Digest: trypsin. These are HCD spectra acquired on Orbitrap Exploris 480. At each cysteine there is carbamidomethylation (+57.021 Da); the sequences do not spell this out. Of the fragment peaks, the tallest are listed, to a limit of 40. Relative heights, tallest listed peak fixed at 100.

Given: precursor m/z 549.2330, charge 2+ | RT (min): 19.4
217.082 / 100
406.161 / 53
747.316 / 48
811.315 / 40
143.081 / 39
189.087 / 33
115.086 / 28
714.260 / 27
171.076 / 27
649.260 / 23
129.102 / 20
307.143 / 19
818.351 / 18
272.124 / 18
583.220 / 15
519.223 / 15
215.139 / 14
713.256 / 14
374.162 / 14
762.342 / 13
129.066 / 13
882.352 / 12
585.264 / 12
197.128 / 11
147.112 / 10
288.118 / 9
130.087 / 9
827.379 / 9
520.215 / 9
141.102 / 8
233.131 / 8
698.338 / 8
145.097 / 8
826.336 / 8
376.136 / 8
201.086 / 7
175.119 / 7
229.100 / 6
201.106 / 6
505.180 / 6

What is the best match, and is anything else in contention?
AAEIEDM[+15.9949]M[+15.9949]R
Probability correct: 99%

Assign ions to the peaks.
175.119,y1
713.256,y5
826.336,y6
143.081,b2
272.124,b3
520.215,y4-CH4SO
649.260,y5-CH4SO
762.342,y6-CH4SO
115.086,a2
Probable co-eluting peptide: TDAPMM[+15.9949]ECK, charge 2, m/z 549.72; its peaks: y1 147.112, b2 217.082, b3 288.118, y2 307.143, y4 583.220, y5 714.260, y6 811.315, y7 882.352